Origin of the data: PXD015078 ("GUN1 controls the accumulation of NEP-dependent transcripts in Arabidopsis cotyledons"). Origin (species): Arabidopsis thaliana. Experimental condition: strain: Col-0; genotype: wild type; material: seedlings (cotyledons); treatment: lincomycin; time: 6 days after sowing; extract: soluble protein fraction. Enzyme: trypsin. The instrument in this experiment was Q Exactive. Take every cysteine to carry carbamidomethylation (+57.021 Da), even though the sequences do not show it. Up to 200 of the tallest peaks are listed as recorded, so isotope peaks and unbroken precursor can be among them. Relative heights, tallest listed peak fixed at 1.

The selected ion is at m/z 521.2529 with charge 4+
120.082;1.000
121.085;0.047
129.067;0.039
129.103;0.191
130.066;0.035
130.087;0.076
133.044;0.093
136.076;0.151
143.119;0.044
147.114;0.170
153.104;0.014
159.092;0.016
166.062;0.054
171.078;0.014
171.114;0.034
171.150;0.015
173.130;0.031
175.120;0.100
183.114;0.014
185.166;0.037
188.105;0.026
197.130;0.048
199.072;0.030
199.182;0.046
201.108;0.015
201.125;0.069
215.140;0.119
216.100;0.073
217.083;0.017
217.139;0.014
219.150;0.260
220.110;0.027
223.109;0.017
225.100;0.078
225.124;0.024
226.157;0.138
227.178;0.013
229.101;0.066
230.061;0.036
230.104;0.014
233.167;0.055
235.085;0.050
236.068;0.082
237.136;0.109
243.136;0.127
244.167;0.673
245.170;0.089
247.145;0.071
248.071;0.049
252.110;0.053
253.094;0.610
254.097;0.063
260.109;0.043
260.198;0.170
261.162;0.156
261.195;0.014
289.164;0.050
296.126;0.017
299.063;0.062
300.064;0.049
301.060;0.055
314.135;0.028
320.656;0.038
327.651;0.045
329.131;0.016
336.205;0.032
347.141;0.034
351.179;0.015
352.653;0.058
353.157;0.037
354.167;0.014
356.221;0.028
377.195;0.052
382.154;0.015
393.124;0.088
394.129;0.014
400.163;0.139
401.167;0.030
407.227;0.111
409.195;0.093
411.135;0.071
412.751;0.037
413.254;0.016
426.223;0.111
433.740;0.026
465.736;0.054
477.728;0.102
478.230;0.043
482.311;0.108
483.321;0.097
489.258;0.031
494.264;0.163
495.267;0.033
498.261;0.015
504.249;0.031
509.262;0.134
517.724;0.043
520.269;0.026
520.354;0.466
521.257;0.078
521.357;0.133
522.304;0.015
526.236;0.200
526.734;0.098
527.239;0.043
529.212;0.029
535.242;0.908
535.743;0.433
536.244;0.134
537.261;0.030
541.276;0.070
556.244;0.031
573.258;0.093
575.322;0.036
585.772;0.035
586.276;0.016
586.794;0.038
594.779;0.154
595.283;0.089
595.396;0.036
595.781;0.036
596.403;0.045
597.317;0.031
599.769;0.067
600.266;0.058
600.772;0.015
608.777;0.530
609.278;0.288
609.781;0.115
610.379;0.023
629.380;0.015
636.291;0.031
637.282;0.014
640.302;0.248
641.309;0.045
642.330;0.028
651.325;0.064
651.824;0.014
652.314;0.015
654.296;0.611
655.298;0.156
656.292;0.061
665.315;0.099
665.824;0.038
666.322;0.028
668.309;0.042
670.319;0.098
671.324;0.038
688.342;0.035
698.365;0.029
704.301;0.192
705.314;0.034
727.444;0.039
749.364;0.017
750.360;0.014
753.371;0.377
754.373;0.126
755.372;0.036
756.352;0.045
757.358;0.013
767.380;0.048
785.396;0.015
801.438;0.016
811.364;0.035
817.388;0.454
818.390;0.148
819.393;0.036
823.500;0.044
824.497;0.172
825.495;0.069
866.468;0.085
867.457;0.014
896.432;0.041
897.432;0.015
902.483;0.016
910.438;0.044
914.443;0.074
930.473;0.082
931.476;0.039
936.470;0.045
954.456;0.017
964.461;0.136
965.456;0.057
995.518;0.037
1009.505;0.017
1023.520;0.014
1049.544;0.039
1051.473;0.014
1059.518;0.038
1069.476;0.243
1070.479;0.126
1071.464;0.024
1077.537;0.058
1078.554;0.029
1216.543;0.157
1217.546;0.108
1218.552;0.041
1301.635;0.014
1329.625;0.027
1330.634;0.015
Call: DHFEARPTDFLVCSYPK (prob. 99%)
Modifications: only the fixed ones; Formula: C94H136N24O28S; Share of listed intensity explained: 57%; Cleavages seen: 13 of 16; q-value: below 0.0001
Identified fragments: 147.114 is y1; 244.167 is y2; 407.227 is y3; 494.264 is y4; 654.296 is y5; 327.651 is y5++; 753.371 is y6; 253.094 is b2; 400.163 is b3; 529.212 is b4; 756.352 is b6; 954.456 is b8; 477.728 is b8++; 1069.476 is b9; 535.242 is b9++; 1216.543 is b10; 608.777 is b10++; 1329.625 is b11; 665.315 is b11++; 129.103 is y1-H2O; 130.087 is y1-NH3; 226.157 is y2-H2O; 636.291 is y5-H2O; 995.518 is y8-H2O; 498.261 is y8-H2O++; 235.085 is b2-H2O; 382.154 is b3-H2O; 1051.473 is b9-H2O; 526.236 is b9-H2O++; 599.769 is b10-H2O++; 225.100 is a2; 1301.635 is a11; 199.072 is int TD-H2O; 217.083 is int TD; 230.061 is int CS-H2O; 233.167 is int FL-CO; 248.071 is int CS; 260.109 is int VC; 261.162 is int FL; 296.126 is int PTD-H2O; 314.135 is int PTD; 329.131 is int VCS-H2O; 347.141 is int VCS; 393.124 is int CSY-H2O; 411.135 is int CSY; 120.082 is F immonium; 133.044 is C(cam) immonium; 136.076 is Y immonium; 121.085 is F immonium M+1; 245.170 is y2 M+1; 254.097 is b2 M+1; 394.129 is int CSY-H2O M+1; 401.167 is b3 M+1; 478.230 is b8++ M+1; 495.267 is y4 M+1; 526.734 is b9-H2O++ M+1; 527.239 is b9-H2O++ M+2; 535.743 is b9++ M+1; 536.244 is b9++ M+2; 600.266 is b10-H2O++ M+1; 600.772 is b10-H2O++ M+2; 609.278 is b10++ M+1; 609.781 is b10++ M+2; 655.298 is y5 M+1; 754.373 is y6 M+1; 755.372 is y6 M+2; 757.358 is b6 M+1; 1070.479 is b9 M+1; 1217.546 is b10 M+1; 1218.552 is b10 M+2; 1330.634 is b11 M+1